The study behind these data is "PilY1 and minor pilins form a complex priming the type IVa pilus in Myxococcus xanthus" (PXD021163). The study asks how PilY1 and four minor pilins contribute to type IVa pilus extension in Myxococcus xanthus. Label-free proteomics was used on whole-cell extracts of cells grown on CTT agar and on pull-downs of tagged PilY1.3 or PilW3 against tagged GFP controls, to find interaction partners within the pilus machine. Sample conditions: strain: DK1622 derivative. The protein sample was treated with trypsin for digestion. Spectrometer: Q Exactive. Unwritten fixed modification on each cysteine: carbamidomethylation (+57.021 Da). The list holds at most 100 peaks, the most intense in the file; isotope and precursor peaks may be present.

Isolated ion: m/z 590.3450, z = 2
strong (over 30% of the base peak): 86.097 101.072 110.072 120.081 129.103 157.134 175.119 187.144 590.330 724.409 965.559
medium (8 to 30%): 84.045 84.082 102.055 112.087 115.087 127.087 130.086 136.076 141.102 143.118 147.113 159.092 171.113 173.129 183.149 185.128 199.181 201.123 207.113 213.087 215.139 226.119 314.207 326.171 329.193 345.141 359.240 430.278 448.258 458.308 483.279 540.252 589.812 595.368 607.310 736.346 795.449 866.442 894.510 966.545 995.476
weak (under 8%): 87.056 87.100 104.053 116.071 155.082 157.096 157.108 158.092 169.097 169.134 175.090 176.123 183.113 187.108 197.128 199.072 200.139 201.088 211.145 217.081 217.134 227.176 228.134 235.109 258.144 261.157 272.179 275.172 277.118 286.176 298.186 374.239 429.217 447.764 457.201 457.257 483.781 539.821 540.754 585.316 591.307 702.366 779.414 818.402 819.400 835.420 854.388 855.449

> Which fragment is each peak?
y1 at 175.119, y3 at 359.240, y4 at 458.308, y5 at 595.368, y5²⁺ at 298.186, y6 at 724.409, y8 at 894.510, y8²⁺ at 447.764, y9 at 965.559, y9²⁺ at 483.279, y10²⁺ at 539.821, b2 at 215.139, b3 at 286.176, b6 at 585.316, y1-H2O at 157.108, y1-NH3 at 158.092, b2-H2O at 197.128, a2 at 187.144, Imm-E-H2O at 84.045, Imm-L/I at 86.097, Imm-E at 102.055, Imm-H at 110.072, Imm-R-NH3 at 112.087, Imm-L/I M+1 at 87.100, y1 M+1 at 176.123, y9²⁺ M+1 at 483.781

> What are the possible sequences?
{"TLAGLEHVALR": 0.99}

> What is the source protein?
Polyketide synthase (MXAN_3938, Q1D5F5), residues 336 to 346.

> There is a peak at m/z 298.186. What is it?
The signal at m/z 298.186 corresponds to y5²⁺, namely the last 5 residues (HVALR), charge 2+.

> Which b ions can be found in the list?
b2, b3 and b6.